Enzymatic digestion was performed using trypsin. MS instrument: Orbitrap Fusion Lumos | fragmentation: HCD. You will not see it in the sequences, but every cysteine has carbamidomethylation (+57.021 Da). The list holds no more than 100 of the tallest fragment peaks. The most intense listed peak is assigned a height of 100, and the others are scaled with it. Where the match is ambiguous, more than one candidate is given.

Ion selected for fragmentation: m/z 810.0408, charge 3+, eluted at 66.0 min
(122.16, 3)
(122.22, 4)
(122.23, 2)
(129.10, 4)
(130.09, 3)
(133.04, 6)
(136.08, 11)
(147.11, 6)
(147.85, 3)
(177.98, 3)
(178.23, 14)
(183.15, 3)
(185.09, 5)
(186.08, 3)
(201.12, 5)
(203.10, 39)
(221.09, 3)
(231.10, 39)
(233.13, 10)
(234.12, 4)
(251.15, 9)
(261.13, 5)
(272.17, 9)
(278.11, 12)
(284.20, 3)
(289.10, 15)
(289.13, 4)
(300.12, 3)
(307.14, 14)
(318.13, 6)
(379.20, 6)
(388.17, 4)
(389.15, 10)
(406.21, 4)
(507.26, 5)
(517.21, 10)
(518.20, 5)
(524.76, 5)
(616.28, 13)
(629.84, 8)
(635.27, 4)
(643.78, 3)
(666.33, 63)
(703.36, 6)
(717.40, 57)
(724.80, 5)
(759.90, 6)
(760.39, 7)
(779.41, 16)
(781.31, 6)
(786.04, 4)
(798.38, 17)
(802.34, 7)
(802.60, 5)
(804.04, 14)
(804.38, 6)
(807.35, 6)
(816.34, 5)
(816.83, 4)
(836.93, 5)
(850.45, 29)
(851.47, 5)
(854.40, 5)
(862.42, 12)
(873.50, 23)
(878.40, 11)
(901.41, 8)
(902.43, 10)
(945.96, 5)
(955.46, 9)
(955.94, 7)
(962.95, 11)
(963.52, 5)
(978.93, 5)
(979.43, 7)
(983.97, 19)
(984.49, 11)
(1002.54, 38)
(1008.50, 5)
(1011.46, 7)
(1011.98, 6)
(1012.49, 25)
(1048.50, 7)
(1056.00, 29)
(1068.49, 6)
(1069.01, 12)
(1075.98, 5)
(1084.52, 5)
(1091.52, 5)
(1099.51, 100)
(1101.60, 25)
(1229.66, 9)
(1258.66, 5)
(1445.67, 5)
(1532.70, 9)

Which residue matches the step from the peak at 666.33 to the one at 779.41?
Gap of 113.08 observed, consistent with residue mass 113.08 for leucine or isoleucine (L/I).

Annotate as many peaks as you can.
147.11 -> y1 +K, 307.14 -> y2 +C, 406.21 -> y3 +V, 666.33 -> y5 +PY, 779.41 -> y6 +L, 850.45 -> y7 +A, 798.38 -> y13(2+), 862.42 -> y14(2+) +Q, 955.46 -> y15(2+) +W, 983.97 -> y16(2+) +G, 1012.49 -> y17(2+) +G, 1056.00 -> y18(2+) +S, 1099.51 -> y19(2+) +S, 231.10 -> b2 +TE, 318.13 -> b3 +S, 129.10 -> y1-18, 130.09 -> y1-17, 300.12 -> b3-18, 781.31 -> b14-17(2+), 816.34 -> b15-18(2+), 816.83 -> b15-17(2+), 203.10 -> a2, 804.04 -> prec-18(3+), 201.12 -> int. SI, 233.13 -> int. PY-28, 261.13 -> int. PY, 388.17 -> int. SGGW, 133.04 -> immonium C(cam), 136.08 -> immonium Y

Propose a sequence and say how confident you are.
TESSGGWQNRDCSIALPYVCK
Estimated probability: 99%